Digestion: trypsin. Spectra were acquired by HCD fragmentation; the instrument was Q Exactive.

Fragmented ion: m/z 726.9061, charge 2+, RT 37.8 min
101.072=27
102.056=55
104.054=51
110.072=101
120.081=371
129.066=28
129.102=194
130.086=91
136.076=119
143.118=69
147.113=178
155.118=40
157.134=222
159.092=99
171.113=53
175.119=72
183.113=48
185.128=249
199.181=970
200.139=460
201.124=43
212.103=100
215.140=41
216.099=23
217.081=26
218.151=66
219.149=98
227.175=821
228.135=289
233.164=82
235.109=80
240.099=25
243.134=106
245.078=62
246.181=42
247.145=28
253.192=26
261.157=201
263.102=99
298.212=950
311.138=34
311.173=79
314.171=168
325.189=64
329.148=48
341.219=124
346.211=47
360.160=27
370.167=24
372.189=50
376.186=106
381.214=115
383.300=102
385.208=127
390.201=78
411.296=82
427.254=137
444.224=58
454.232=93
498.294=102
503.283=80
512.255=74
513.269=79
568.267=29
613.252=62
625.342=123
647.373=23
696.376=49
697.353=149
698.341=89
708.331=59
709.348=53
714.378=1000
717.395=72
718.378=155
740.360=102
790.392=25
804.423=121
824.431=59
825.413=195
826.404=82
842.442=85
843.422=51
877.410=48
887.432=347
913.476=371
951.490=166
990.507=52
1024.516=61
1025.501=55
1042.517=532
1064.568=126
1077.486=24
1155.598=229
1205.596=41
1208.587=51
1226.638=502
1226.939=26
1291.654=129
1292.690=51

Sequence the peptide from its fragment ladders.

Taking the precursor at m/z 726.9061 with its charge of 2+, we get a neutral mass of 1451.798 Da.

From a start of water plus a proton (19.018), the y ions read from the C-terminal end:
y1 147.113: +128.095 = K
y2 261.157: +114.044 = N
y3 390.201: +129.044 = E
y4 503.283: +113.082 = L/I
y6 714.378: +211.095 = a gap that may be N + P (this step gives no order)
y7 842.442: +128.064 = Q
y8 913.476: +71.034 = A
y9 1042.517: +129.041 = E
y10 1155.598: +113.081 = L/I
y11 1226.638: +71.040 = A
From the final y ion to the whole peptide (MH+): 226.17 = a mass that would fit L/I + L/I

The b ions, taken from the N-terminus, build up from a proton (1.007):
b2 227.175: +226.168 = a mass that would fit L/I + L/I
b3 298.212: +71.037 = A
b4 411.296: +113.084 = L/I

Sequence with mass gaps: [226.168]ALEAQ[211.095]LENK. L is written for L/I.

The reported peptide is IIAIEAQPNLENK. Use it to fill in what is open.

226.168 Da is II, whose residues add up to 226.168.
211.095 Da is PN, whose residues add up to 211.096.
Calculated mass 1451.798 Da; observed 1451.798 Da.

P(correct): 99%
Assignments: 147.113 (y1), 261.157 (y2), 390.201 (y3), 503.283 (y4), 714.378 (y6), 842.442 (y7), 913.476 (y8), 1042.517 (y9), 1155.598 (y10), 1226.638 (y11), 227.175 (b2), 298.212 (b3), 411.296 (b4), 129.102 (y1-H2O), 130.086 (y1-NH3), 372.189 (y3-H2O), 696.376 (y6-H2O), 697.353 (y6-NH3), 824.431 (y7-H2O), 825.413 (y7-NH3), 1024.516 (y9-H2O), 1025.501 (y9-NH3), 199.181 (a2), 383.300 (a4), 157.134 (internal IA-CO), 185.128 (internal IA), 200.139 (internal NL-CO), 212.103 (internal PN), 215.140 (internal IE-CO), 228.135 (internal NL), 243.134 (internal IE), 311.138 (internal EAQ-H2O), 314.171 (internal AIE), 325.189 (internal PNL), 329.148 (internal EAQ), 385.208 (internal AIEA), 427.254 (internal IAIE), 454.232 (internal PNLE), 101.072 (Q immonium), 102.056 (E immonium)